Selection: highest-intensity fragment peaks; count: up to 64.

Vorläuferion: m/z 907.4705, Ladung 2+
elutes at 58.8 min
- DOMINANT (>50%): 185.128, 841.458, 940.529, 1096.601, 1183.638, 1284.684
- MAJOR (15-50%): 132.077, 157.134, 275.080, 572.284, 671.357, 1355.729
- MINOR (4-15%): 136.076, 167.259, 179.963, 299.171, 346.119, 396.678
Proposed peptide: AINC(cam)ATSGVVGLVNC(cam)LR(+10) - secure
Modifications: carbamidomethylation on C4, carbamidomethylation on C15 and a heavy SILAC label on R17
Elemental formula: C68[13C]6H130N20[15N]4O24S2
Precursor error: +2.8 ppm
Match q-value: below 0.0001
From protein: Fatty acid synthase (FASN, P49327)
Measured neutral mass: 1812.926 Da
Stretches of unproven order: A1-I2, G8-V9, G11-L12, N14-R17
Fragment assignments:
157.134  a(2)
185.128  b(2)
275.080  NC(cam) internal
299.171  b(3)
346.119  NC(cam)A internal
572.284  y(4)
671.357  y(5)
841.458  y(7)
940.529  y(8)
1096.601  y(10)
1183.638  y(11)
1284.684  y(12)
1355.729  y(13)

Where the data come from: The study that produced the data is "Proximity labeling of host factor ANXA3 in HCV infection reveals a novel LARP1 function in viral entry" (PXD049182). Conditions of this sample: organism: Homo sapiens; hepatitis C virus; strain: Huh7.5; material: cell lysate streptavidin pull-down; extract: biotinylated proteins, streptavidin enrichment, in-gel trypsin digest. The peptides come from proteins digested with trypsin. Instrument used: Q Exactive. Fragmentation used: HCD.